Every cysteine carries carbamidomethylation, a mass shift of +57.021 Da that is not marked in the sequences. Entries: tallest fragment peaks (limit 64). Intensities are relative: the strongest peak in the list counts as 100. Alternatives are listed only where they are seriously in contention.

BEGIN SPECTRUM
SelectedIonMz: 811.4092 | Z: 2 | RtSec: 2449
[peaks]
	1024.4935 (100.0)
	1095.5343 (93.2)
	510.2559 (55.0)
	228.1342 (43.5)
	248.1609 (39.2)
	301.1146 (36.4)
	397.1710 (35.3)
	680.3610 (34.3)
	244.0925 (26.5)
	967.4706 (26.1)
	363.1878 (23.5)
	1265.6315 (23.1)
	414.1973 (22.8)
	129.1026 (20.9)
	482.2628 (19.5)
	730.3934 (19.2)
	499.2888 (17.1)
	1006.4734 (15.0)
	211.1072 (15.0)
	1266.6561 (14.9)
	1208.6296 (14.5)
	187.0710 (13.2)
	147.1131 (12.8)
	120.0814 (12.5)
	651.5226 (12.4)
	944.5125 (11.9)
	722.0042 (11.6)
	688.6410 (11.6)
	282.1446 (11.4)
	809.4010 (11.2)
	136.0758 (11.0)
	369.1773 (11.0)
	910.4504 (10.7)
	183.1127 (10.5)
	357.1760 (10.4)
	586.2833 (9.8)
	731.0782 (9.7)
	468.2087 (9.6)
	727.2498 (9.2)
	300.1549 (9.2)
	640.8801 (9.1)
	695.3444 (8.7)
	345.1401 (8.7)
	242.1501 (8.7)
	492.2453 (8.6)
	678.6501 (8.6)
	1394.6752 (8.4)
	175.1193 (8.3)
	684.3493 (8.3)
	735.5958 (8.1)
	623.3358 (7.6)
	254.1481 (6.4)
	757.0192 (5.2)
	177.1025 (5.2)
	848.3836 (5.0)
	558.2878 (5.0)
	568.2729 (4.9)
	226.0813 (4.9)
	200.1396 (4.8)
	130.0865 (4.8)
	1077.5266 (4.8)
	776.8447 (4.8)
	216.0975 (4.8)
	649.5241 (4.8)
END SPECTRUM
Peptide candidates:
#1 LNEGLAGGTEGIFDTK	99%
Chemical formula: C70H112N18O26
Mass error: +2.7 ppm
Matched intensity: 74%
Cleavages seen: 14 of 15
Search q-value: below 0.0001
Neutral mass: 1620.804 Da
Order not shown by the fragments: L1-N2
Interpreted peaks:
y1: 147.11
y2: 248.16
y3: 363.19
y4: 510.26
y5: 623.34
y6: 680.36
y7: 809.40
y8: 910.45
y9: 967.47
y10: 1024.49
y11: 1095.53
y12: 1208.63
y13: 1265.63
y14: 1394.68
b2: 228.13
b3: 357.18
b4: 414.20
y1-H2O: 129.10
y1-NH3: 130.09
y4-H2O: 492.25
y10-H2O: 1006.47
y11-H2O: 1077.53
b2-NH3: 211.11
b4-NH3: 397.17
b8-NH3: 695.34
a2: 200.14
EG internal: 187.07
GGT internal: 216.10
NE-H2O internal: 226.08
GLA internal: 242.15
NE internal: 244.09
EGL-H2O internal: 282.14
EGL internal: 300.15
NEG internal: 301.11
GGTE internal: 345.14
immonium F: 120.08

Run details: The proteins underwent trypsin digestion. Instrument and fragmentation method: Q Exactive HF, HCD.